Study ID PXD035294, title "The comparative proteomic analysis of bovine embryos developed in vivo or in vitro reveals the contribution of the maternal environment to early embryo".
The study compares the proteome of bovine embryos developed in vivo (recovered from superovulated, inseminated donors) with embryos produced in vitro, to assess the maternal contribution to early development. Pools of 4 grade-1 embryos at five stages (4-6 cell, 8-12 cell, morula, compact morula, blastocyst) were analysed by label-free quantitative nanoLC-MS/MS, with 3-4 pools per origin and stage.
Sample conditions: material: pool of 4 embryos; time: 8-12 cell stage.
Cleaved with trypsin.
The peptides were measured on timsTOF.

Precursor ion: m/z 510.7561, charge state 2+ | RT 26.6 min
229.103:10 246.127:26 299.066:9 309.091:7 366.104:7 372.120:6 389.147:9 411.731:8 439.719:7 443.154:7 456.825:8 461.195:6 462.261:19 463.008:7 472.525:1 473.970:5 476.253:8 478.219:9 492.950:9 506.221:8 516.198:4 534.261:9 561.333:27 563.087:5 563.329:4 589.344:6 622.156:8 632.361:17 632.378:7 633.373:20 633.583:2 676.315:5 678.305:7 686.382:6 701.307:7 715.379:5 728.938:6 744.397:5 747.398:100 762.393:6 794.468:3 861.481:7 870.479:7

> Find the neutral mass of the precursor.
It is 1019.498 Da, since (m/z − 1.00728) × 2 gives that value.

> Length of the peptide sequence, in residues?
Peptide length = 9 residues.

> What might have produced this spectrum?
  C[+57.0215]LDAVVSTR [very high]

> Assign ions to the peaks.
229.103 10 unknown
246.127 26 a2
299.066 9 unknown
309.091 7 unknown
366.104 7 unknown
372.120 6 unknown
389.147 9 b3
411.731 8 unknown
439.719 7 unknown
443.154 7 unknown
456.825 8 unknown
461.195 6 unknown
462.261 19 y4
463.008 7 unknown
472.525 1 unknown
473.970 5 unknown
476.253 8 unknown
478.219 9 unknown
492.950 9 unknown
506.221 8 unknown
516.198 4 unknown
534.261 9 unknown
561.333 27 y5
563.087 5 unknown
563.329 4 unknown
589.344 6 unknown
622.156 8 unknown
632.361 17 unknown
632.378 7 unknown
633.373 20 unknown
633.583 2 unknown
676.315 5 unknown
678.305 7 unknown
686.382 6 unknown
701.307 7 unknown
715.379 5 unknown
728.938 6 unknown
744.397 5 unknown
747.398 100 y7
762.393 6 unknown
794.468 3 unknown
861.481 7 unknown
870.479 7 unknown

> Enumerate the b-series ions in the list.
b3.